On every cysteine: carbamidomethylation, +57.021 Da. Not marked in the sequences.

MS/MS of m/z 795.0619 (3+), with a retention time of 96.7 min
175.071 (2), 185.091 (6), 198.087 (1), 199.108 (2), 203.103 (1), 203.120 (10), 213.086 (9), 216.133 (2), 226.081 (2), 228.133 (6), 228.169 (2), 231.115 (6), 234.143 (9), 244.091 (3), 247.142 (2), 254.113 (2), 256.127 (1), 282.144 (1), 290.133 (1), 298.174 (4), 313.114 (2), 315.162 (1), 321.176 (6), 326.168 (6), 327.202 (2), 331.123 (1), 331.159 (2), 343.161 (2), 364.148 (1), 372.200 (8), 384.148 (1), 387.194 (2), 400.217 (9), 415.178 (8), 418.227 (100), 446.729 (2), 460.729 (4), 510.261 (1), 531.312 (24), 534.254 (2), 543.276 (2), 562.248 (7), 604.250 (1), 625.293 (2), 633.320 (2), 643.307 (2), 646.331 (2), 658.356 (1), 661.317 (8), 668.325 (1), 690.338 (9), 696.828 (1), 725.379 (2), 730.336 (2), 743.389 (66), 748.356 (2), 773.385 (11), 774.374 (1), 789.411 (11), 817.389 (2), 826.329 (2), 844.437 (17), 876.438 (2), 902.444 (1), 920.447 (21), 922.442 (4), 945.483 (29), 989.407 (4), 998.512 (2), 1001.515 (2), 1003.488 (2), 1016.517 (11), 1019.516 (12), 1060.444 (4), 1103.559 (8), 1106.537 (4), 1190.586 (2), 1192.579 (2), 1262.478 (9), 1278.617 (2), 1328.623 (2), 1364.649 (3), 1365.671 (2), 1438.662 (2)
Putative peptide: MVKPTTDFVSSSSATTPDIPSSK [secure]
PTMs: none
Formula: C102H167N25O38S
Theoretical neutral mass: 2382.1625 Da
Mass error: +0.6 ppm
Explained intensity: 81%
Bond coverage: 17 of 22
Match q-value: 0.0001
Neutral mass: 2382.164 Da
Residues the ladder does not order: M1-V2, K3-T6, S22-K23
Fragment assignments: 175.071 is int. SS, 185.091 is int. PS, 199.108 is int. PT, 203.103 is int. TT, 203.120 is a2+, 213.086 is int. PD, 216.133 is y2-H2O+, 228.169 is int. VK, 231.115 is b2+, 234.143 is y2+, 247.142 is int. FV, 298.174 is int. IPS, 315.162 is y6-NH3++, 321.176 is y3+, 326.168 is int. PDI, 327.202 is int. KPT, 364.148 is int. TDF, 372.200 is y7++, 387.194 is b7++, 400.217 is y4-H2O+, 415.178 is int. PTTD, 418.227 is y4+, 460.729 is b8++, 510.261 is b9++, 531.312 is y5+, 543.276 is y11-H2O++, 562.248 is int. PTTDF, 646.331 is y6+, 658.356 is b6+, 661.317 is int. PTTDFV, 725.379 is y7-H2O+, 743.389 is y7+, 773.385 is b7+, 844.437 is y8+, 902.444 is b8-H2O+, 920.447 is b8+, 945.483 is y9+, 998.512 is y10-H2O+, 1001.515 is b9-H2O+, 1016.517 is y10+, 1019.516 is b9+, 1103.559 is y11+, 1106.537 is b10+, 1190.586 is y12+, 1364.649 is y14+, 1438.662 is b14+

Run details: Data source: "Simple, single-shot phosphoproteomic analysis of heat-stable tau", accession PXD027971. Species listed for the study: Macaca mulatta and Rattus norvegicus. Conditions of this sample: material: dorsolateral prefrontal cortex; time: 7 years of age; age group: young; extract: heat-stable fraction, total lysate (unenriched). Protein digestion was performed with trypsin. The instrument in this experiment was Q Exactive.